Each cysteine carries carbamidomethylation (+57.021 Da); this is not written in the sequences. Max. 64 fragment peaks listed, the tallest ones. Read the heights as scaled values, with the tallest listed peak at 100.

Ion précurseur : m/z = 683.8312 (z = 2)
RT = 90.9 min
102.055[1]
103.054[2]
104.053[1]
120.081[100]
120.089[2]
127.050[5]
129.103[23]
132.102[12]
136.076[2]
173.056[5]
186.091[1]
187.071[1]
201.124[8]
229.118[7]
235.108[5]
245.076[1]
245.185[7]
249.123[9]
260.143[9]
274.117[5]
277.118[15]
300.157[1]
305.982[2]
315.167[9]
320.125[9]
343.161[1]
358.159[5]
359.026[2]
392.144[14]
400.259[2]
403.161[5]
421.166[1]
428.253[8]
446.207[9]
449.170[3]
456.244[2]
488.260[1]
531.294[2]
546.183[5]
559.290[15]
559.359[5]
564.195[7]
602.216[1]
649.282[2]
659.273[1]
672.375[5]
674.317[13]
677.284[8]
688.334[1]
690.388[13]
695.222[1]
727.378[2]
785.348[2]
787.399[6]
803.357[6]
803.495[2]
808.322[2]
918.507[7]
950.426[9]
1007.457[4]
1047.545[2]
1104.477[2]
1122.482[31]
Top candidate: GDFEDIMKADIL
Match confidence: 99%
PTMs: none | Formula: C60H95N13O21S | Calculated monoisotopic mass: 1365.6486 Da | Explained intensity: 71% | Cleavages seen: 9 of 11 | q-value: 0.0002 | From protein: Oxidoreductase (CD630_16230, Q186H7) | Residues: 832-843 | Organism: Clostridioides difficile | Residues whose order the peaks leave open: G1-D2, K8-A9
Annotated peaks: imm. E = 102.055, imm. M = 104.053, imm. F = 120.081, y1 = 132.102, b2 = 173.056, AD internal = 187.071, DI-CO internal = 201.124, DI internal = 229.118, ED internal = 245.076, y2 = 245.185, FE-CO internal = 249.123, MK internal = 260.143, FE internal = 277.118, ADI internal = 300.157, KAD internal = 315.167, b3 = 320.125, DFE internal = 392.144, KADI internal = 428.253, MKAD internal = 446.207, b4 = 449.170, b5-H2O = 546.183, b5 = 564.195, a6 = 649.282, b6-H2O = 659.273, y6-H2O = 672.375, b6 = 677.284, y6 = 690.388, b7 = 808.322, y8 = 918.507, b9 = 1007.457, y9 = 1047.545, b10-H2O = 1104.477, b10 = 1122.482

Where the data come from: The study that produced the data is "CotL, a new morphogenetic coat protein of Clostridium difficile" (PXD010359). The sample was prepared from Clostridioides difficile 630. Experimental condition: strain: 630; material: spores; extract: total spore proteins, urea 8 M. Proteins were cut into peptides with trypsin. The instrument in this experiment was Q Exactive HF; ions were fragmented by HCD.